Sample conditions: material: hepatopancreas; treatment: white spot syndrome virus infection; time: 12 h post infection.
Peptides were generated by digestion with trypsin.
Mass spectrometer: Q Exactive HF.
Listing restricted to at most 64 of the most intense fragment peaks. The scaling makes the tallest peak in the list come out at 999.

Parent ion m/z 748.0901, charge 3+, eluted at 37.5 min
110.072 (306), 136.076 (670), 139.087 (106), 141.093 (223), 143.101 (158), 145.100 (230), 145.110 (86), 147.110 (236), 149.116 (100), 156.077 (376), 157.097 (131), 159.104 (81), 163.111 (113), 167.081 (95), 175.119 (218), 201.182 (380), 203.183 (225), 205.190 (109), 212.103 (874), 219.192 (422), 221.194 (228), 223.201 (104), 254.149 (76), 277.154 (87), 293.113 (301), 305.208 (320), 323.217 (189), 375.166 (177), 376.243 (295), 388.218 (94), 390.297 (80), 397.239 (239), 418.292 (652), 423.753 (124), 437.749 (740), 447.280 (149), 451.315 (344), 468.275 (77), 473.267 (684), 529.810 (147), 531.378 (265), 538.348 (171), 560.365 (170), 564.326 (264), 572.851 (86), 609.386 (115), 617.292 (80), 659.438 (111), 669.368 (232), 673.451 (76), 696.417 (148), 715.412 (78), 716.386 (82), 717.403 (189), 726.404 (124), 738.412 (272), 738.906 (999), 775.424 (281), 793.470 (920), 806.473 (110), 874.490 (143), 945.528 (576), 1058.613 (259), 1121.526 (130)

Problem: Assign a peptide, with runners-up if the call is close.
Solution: (+304.21)-STAPNVAIYEVPSASK(+304.21), probability 0.99

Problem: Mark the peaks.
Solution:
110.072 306 ?
136.076 670 Imm-Y
139.087 106 ?
141.093 223 ?
143.101 158 ?
145.100 230 ?
145.110 86 ?
147.110 236 ?
149.116 100 ?
156.077 376 ?
157.097 131 ?
159.104 81 ?
163.111 113 ?
167.081 95 ?
175.119 218 ?
201.182 380 ?
203.183 225 ?
205.190 109 ?
212.103 874 ?
219.192 422 ?
221.194 228 ?
223.201 104 ?
254.149 76 ?
277.154 87 ?
293.113 301 ?
305.208 320 ?
323.217 189 ?
375.166 177 ?
376.243 295 ?
388.218 94 ?
390.297 80 ?
397.239 239 y5++
418.292 652 ?
423.753 124 ?
437.749 740 ?
447.280 149 ?
451.315 344 y1
468.275 77 ?
473.267 684 ?
529.810 147 ?
531.378 265 ?
538.348 171 y2
560.365 170 ?
564.326 264 b3
572.851 86 ?
609.386 115 y3
617.292 80 ?
659.438 111 ?
669.368 232 ?
673.451 76 ?
696.417 148 y4
715.412 78 ?
716.386 82 ?
717.403 189 ?
726.404 124 ?
738.412 272 ?
738.906 999 ?
775.424 281 b5
793.470 920 y5
806.473 110 ?
874.490 143 b6
945.528 576 b7
1058.613 259 b8
1121.526 130 ?

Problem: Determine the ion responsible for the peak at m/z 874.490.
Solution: The peak at m/z 874.490 belongs to b6, i.e. the first 6 residues (STAPNV), charge 1+.

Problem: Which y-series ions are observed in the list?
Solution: y1, y2, y3, y4 and y5.

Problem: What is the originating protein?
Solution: Putative basement membrane-specific heparan sulfate proteoglycan core protein isoform X11 (C7M84_005268, A0A3R7SUV3), residues 1137 to 1152.

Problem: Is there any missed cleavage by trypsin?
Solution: There are none.